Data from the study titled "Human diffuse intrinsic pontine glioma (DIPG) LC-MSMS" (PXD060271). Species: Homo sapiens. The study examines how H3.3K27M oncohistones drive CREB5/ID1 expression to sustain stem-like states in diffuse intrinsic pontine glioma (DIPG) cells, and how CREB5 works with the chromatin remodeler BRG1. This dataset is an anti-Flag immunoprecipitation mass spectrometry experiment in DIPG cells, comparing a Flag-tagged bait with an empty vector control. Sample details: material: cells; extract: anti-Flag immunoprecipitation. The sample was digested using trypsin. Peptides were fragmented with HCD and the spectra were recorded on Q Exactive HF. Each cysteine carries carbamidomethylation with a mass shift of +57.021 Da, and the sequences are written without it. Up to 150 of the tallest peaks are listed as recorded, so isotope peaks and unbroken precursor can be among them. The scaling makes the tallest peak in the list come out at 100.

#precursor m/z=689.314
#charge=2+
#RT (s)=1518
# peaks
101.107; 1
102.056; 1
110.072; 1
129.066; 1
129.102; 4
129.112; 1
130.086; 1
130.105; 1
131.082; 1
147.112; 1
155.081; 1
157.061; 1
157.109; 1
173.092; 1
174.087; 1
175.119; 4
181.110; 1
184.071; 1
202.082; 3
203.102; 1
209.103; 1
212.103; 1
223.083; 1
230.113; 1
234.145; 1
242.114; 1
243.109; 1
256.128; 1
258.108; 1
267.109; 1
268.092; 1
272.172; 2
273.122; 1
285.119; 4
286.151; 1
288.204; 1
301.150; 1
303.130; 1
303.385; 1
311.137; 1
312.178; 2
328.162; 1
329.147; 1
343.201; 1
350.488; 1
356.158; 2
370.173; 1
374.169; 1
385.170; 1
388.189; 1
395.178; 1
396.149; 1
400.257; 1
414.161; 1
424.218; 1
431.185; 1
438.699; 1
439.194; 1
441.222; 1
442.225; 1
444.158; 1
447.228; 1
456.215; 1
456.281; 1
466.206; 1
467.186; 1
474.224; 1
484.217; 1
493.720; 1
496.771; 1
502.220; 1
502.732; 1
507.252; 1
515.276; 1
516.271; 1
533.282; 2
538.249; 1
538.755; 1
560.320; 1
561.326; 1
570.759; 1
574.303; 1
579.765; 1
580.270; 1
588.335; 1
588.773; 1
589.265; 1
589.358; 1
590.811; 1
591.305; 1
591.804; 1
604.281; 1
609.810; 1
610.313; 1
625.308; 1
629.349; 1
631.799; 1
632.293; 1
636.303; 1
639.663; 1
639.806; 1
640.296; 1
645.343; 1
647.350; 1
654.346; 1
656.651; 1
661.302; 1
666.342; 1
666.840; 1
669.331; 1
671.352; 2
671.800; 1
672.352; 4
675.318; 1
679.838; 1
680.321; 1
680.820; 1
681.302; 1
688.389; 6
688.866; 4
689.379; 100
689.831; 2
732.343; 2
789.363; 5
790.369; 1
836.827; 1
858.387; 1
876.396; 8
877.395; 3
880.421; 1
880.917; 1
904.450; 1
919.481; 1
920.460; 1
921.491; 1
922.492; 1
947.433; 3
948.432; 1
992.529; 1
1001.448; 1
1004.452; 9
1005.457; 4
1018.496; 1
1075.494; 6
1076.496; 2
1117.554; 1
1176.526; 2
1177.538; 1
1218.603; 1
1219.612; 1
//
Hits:
#1 NSTAGASGGAYEHR: 0.99
Chemical formula: C55H84N20O22 | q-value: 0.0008 | Protein: Heterogeneous nuclear ribonucleoprotein H (HNRNPH1, P31943) | Taxon: Homo sapiens | Specificity: one end was not made by the enzyme | Order not shown by the fragments: none
What each peak is:
- y1, 175.12
- y2, 312.18
- y3, 441.22
- y4, 604.28
- y5, 675.32
- y6, 732.34
- y7, 789.36
- y8, 876.40
- y8 2+, 438.70
- y9, 947.43
- y9 2+, 474.22
- y10, 1004.45
- y10 2+, 502.73
- y11, 1075.49
- y11 2+, 538.25
- y12, 1176.53
- y12 2+, 588.77
- y13 2+, 632.29
- b2, 202.08
- b3, 303.13
- b4, 374.17
- b5, 431.19
- b6, 502.22
- b7, 589.27
- y1-H2O, 157.11
- y8-H2O, 858.39
- y10-H2O 2+, 493.72
- y12-H2O 2+, 579.77
- b2-H2O, 184.07
- b3-H2O, 285.12
- b4-H2O, 356.16
- b5-NH3, 414.16
- b6-H2O, 484.22
- a2, 174.09
- internal AG, 129.07
- internal TA-H2O, 155.08
- internal TA, 173.09
- internal TAG-H2O, 212.10
- internal TAG, 230.11
- internal EH, 267.11
- internal TAGA, 301.15
- immonium E, 102.06
- immonium H, 110.07
- immonium R, 129.11
- y3 M+1, 442.23
- y11 2+ M+1, 538.76
- y12-H2O 2+ M+1, 580.27
- y7 M+1, 790.37
- y8 M+1, 877.40
- y9 M+1, 948.43
- y10 M+1, 1005.46
- y11 M+1, 1076.50
- y12 M+1, 1177.54